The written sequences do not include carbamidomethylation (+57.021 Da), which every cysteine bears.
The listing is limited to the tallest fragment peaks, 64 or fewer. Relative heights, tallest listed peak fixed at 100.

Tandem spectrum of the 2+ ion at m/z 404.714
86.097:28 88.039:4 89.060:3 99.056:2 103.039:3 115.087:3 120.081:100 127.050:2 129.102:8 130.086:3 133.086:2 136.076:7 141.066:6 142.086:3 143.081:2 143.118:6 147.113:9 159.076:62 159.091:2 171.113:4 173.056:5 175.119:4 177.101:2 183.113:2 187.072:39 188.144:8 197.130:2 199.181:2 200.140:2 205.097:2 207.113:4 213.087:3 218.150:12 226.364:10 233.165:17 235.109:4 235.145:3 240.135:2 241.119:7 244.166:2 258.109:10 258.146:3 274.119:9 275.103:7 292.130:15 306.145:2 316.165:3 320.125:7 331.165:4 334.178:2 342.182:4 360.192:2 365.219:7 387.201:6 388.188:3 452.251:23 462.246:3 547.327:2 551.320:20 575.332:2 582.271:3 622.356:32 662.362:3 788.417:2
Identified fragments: [(147.113, "y(1) +K"), (218.150, "y(2) +A"), (365.219, "y(3) +F"), (452.251, "y(4) +S"), (551.320, "y(5) +V"), (622.356, "y(6) +A"), (187.072, "b(2) +DA"), (258.109, "b(3) +A"), (129.102, "y(1)-H2O"), (130.086, "y(1)-NH3"), (200.140, "y(2)-H2O"), (88.039, "a(1)"), (159.076, "a(2)"), (115.087, "internal AA-CO"), (143.081, "internal AA"), (143.118, "internal AV-CO"), (171.113, "internal AV"), (207.113, "internal SF-CO"), (235.109, "internal SF"), (240.135, "internal AVS-H2O"), (258.146, "internal AVS"), (306.145, "internal SFA"), (316.165, "internal VSF-H2O"), (334.178, "internal VSF"), (120.081, "Imm-F")]
Leading candidate: DAAVSFAK
P(correct): 99%
Modified residues: none
Elemental formula: C36H57N9O12
Calculated mass: 807.4127 Da
Organism: Homo sapiens
Neutral mass: 807.413 Da

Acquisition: The biological source of the sample is Homo sapiens. Conditions of this sample: strain: MCF7; material: cells; extract: pan-14-3-3 immunoprecipitation. Digest: trypsin. These are HCD spectra acquired on Orbitrap Exploris 480.